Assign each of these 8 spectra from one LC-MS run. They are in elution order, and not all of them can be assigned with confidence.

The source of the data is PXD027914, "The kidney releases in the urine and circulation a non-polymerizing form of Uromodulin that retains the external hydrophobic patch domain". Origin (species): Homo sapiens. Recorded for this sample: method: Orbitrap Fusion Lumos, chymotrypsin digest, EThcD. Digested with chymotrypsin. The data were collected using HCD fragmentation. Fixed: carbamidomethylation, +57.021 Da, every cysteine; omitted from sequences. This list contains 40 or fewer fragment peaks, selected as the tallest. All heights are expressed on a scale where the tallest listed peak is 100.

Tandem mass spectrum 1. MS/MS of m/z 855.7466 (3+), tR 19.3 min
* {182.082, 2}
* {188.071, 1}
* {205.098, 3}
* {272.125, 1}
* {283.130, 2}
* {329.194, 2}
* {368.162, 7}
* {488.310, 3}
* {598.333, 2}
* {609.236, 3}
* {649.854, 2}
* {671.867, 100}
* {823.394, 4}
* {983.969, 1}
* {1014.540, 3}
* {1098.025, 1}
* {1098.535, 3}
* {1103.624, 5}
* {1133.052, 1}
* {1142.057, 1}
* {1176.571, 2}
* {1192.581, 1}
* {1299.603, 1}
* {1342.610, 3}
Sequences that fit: {"VDGVEVHN(+0.98)AKTKPREEQYNSTY": 0.40, "VDGVEVHNAKTKPREEQYN(+0.98)STY": 0.35}
The peaks do not settle the modification site.
Neutral mass: 2564.218 Da
Marked peaks (top candidate):
182.082	y1
272.125	b3
283.130	y2
983.969	y16 2+
1098.025	y18 2+
1098.535	b19 2+
1133.052	b20-H2O 2+
1142.057	b20 2+
1192.581	b21 2+

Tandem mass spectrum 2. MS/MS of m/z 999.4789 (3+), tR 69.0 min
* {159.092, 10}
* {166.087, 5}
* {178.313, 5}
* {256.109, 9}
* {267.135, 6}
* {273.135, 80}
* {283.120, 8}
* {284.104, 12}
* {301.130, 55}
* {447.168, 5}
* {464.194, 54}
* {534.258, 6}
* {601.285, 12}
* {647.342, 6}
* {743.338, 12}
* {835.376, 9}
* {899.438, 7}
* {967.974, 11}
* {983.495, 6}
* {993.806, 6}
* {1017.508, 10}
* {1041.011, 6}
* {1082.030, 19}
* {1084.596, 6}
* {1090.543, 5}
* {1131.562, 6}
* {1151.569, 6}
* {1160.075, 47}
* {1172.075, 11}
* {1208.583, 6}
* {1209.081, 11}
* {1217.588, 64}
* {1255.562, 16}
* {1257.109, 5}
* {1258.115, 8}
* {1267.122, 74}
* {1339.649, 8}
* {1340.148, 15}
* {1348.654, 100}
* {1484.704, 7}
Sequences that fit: {"NWYVDGVEVHNAKTKPREEQFN(+0.98)STF": 0.70, "NWYVDGVEVHNAKTKPREEQ(+0.98)FNSTF": 0.05}
The peaks do not settle the modification site.
Neutral mass: 2995.415 Da
Marked peaks (top candidate):
159.092	immonium W
166.087	y1
267.135	y2
273.135	a2
283.120	b2-H2O
284.104	b2-NH3
301.130	b2
447.168	b3-NH3
464.194	b3
899.438	y15 2+
967.974	y16 2+
993.806	p-NH3 3+
1017.508	y17 2+
1082.030	y18 2+
1131.562	y19 2+
1151.569	y20-NH3 2+
1160.075	y20 2+
1208.583	y21-H2O 2+
1209.081	y21-NH3 2+
1217.588	y21 2+
1255.562	y10
1258.115	y22-H2O 2+
1267.122	y22 2+
1339.649	y23-H2O 2+
1340.148	y23-NH3 2+
1348.654	y23 2+
1484.704	y12

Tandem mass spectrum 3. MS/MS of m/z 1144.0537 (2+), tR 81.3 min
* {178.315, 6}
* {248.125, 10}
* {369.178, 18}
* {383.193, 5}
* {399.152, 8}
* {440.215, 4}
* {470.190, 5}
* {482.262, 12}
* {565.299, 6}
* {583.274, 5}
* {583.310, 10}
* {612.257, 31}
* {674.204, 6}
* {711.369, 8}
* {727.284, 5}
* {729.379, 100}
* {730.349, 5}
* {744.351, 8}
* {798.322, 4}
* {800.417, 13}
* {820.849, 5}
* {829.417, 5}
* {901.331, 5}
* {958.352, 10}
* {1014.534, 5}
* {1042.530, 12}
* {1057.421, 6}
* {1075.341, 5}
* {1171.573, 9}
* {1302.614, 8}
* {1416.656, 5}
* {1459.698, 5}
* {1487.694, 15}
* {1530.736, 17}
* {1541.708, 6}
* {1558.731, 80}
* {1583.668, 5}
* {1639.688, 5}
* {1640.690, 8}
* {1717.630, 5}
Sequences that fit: {"RNVSTGDVNVEMNAAPGVDLTQ": 0.90}
Mass error: +0.8 ppm
Share of listed intensity explained: 71%
Protein's organism: Homo sapiens
Neutral mass: 2286.093 Da
Stretches of unproven order: R1-D7, N9-V10, P16-L20, T21-Q22
Marked peaks:
248.125	y2
369.178	int PGVD
482.262	int PGVDL
583.310	int PGVDLT
711.369	y7-H2O
729.379	y7
730.349	b7
744.351	b14 2+
800.417	y8
829.417	b8
1014.534	a10
1042.530	b10
1171.573	b11
1302.614	b12
1416.656	b13
1459.698	a14
1487.694	b14
1530.736	a15
1541.708	b15-NH3
1558.731	b15

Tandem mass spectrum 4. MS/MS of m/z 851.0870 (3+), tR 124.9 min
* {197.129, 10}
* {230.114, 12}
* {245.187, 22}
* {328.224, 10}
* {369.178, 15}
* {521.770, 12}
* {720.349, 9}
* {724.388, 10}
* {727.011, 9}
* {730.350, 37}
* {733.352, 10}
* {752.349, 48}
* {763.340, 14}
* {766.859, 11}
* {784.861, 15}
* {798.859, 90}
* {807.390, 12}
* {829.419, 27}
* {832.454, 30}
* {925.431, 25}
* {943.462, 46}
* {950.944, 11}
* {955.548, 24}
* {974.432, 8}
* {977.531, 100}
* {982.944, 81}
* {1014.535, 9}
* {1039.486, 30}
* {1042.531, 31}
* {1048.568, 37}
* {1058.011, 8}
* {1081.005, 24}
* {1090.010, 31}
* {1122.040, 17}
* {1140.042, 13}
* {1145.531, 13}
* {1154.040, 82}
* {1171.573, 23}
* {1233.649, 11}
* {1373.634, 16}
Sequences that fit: {"RNVSTGDVNVEM(+15.99)NAAPGVDLTQLL plus a sodium ion in place of a proton (+21.982 Da), site not determined": 0.90}
Protein's organism: Homo sapiens
Neutral mass: 2550.239 Da
Marked peaks:
230.114	int TQ
245.187	y2
521.770	b10 2+
724.388	y6
730.350	b7
752.349	b14 2+
829.419	b8
943.462	b9
974.432	b19-NH3 2+
977.531	y9
982.944	b19 2+
1014.535	a10
1039.486	b20 2+
1042.531	b10
1048.568	y10
1081.005	b21-H2O 2+
1090.010	b21 2+
1145.531	b22-NH3 2+
1154.040	b22 2+
1171.573	b11
1233.649	y12

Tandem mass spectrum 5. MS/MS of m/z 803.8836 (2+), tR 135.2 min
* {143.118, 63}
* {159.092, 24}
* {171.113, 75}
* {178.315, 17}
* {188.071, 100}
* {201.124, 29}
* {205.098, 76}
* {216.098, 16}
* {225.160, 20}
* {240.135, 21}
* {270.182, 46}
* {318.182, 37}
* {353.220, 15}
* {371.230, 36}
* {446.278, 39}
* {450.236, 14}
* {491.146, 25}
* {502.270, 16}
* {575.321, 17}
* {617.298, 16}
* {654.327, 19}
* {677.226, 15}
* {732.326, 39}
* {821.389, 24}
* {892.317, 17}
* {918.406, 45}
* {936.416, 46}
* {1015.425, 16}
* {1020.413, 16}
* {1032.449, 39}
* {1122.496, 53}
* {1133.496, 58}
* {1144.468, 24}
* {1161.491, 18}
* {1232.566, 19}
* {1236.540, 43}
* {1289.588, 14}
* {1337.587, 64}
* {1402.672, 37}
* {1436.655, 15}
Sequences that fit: {"GIVTNWDDMEKIW": 0.99}
Mass error: +1.8 ppm
Share of listed intensity explained: 78%
Neutral mass: 1605.753 Da
Stretches of unproven order: G1-I2, D8-M9
Marked peaks:
143.118	a2
159.092	immonium W
171.113	b2
201.124	int VT
205.098	y1
216.098	int TN
270.182	b3
318.182	y2
353.220	b4-H2O
371.230	b4
446.278	y3
491.146	int DDME
502.270	int MEKI
575.321	y4
654.327	b6-NH3
821.389	y6
918.406	y7-H2O
936.416	y7
1015.425	b9-NH3
1032.449	b9
1122.496	y8
1133.496	a10
1144.468	b10-NH3
1161.491	b10
1236.540	y9
1289.588	b11
1337.587	y10
1402.672	b12
1436.655	y11

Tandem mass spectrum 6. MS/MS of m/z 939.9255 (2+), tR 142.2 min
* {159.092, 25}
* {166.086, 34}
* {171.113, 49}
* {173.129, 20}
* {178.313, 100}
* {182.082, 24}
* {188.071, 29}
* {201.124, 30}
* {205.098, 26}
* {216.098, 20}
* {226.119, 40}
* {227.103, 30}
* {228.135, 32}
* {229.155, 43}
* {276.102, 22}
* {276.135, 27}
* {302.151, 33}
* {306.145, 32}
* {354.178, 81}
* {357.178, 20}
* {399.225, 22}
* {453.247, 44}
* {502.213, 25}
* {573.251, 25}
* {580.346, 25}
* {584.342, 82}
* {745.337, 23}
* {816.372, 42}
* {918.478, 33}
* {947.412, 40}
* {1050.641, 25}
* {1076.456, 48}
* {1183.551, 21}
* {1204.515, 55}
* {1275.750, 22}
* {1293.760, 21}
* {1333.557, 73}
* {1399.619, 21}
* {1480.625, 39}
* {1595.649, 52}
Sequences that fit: unassigned
Neutral mass: 1877.836 Da

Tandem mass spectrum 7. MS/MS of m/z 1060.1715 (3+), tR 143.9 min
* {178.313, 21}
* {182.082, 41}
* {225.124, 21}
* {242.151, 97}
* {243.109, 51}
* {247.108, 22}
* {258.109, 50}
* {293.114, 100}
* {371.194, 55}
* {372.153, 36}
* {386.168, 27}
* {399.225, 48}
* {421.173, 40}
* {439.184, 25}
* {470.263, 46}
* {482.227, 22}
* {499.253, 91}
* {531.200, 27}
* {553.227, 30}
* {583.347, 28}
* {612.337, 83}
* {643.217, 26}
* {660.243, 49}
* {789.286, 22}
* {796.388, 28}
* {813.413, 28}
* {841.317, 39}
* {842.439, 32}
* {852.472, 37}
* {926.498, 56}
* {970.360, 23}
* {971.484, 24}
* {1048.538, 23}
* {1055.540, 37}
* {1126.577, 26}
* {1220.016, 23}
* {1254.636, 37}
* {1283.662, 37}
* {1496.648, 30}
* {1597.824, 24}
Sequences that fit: {"IQEQISNLEAQITDVRQEIECQNQEY": 0.99}
Mass error: +1.3 ppm
Share of listed intensity explained: 72%
Protein's organism: Homo sapiens
Neutral mass: 3177.493 Da
Stretches of unproven order: I1-Q2, S6-N7, I12-V15, R16-E18, C21-Q22, Q24-E25
Marked peaks:
182.082	y1
225.124	b2-NH3
242.151	b2
243.109	int QN
258.109	int QE
293.114	y2-H2O
371.194	b3
372.153	int NQE
386.168	int QEQ
421.173	y3-H2O
439.184	y3
482.227	b4-NH3
499.253	b4
531.200	int CQNQ
553.227	y4
612.337	b5
796.388	b7-NH3
813.413	b7
841.317	y6
926.498	b8
970.360	y7
1048.538	b18 2+
1055.540	b9
1126.577	b10
1254.636	b11
1496.648	y11

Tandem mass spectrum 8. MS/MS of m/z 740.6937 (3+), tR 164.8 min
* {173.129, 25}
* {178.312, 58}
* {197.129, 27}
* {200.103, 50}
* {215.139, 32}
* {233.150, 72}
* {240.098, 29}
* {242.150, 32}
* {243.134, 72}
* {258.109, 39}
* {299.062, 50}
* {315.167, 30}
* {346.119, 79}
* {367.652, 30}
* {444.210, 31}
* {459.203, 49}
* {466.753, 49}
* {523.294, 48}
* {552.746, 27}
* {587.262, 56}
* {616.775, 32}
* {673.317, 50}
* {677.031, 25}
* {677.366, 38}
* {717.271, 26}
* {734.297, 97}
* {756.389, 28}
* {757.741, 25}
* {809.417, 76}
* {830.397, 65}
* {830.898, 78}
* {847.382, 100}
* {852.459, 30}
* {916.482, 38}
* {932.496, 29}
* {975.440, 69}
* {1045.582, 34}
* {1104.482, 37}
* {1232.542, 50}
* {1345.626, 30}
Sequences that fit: {"CGQLQM(+15.99)IQEQISNLEAQIT": 0.99}
Mass error: +1.4 ppm
Share of listed intensity explained: 41%
Protein's organism: Homo sapiens
Neutral mass: 2219.059 Da
Stretches of unproven order: C1-Q3, S12-Q17, I18-T19
Marked peaks:
215.139	y2-H2O
233.150	y2
315.167	int ISN
346.119	b3
444.210	int SNLE
459.203	b4
587.262	b5
717.271	b6-NH3
734.297	b6
847.382	b7
975.440	b8
1104.482	b9
1232.542	b10
1345.626	b11